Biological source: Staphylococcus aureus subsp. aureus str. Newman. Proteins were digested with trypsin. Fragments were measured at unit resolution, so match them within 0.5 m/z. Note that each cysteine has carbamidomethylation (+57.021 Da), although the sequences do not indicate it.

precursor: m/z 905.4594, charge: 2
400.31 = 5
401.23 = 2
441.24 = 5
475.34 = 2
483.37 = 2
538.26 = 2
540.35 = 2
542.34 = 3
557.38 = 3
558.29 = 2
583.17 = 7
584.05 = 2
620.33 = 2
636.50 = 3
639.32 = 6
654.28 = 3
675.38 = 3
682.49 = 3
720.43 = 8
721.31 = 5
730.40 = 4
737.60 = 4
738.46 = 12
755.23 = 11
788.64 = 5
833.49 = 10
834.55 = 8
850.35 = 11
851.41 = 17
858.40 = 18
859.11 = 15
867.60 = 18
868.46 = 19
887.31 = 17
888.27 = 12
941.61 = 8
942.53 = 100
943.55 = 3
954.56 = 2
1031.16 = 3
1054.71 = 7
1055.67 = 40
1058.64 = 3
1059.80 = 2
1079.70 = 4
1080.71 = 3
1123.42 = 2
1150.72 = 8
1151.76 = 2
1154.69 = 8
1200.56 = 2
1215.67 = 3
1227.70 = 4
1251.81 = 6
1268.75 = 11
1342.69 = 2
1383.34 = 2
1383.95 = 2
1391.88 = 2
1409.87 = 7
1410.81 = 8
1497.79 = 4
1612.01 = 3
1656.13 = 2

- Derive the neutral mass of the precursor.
  A neutral mass of 1808.904 Da follows from (m/z − 1.00728) × 2.

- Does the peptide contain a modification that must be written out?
  Yes. Mods: a heavy SILAC label on K16.

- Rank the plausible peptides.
  TPNNDNVIPYVDEAIK[+8.0142]
Confidence: 0.99

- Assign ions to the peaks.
  682.49 y6 | 942.53 y8 | 1055.67 y9 | 1154.69 y10 | 1268.75 y11 | 1497.79 y13 | 542.34 b5 | 755.23 b7 | 868.46 b8 | 1227.70 b11 | 1342.69 b12 | 639.32 b6-NH3 | 738.46 b7-NH3 | 850.35 b8-H2O | 851.41 b8-NH3 | 943.55 y8 M+1

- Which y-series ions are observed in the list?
  y6, y8, y9, y10, y11 and y13.

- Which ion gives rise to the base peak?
  The signal at m/z 942.53 corresponds to y8, namely the last 8 residues (PYVDEAIK), charge 1+.

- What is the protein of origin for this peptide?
  Uncharacterized protein (NWMN_1200, A0A0H3K8B5), residues 14 to 29.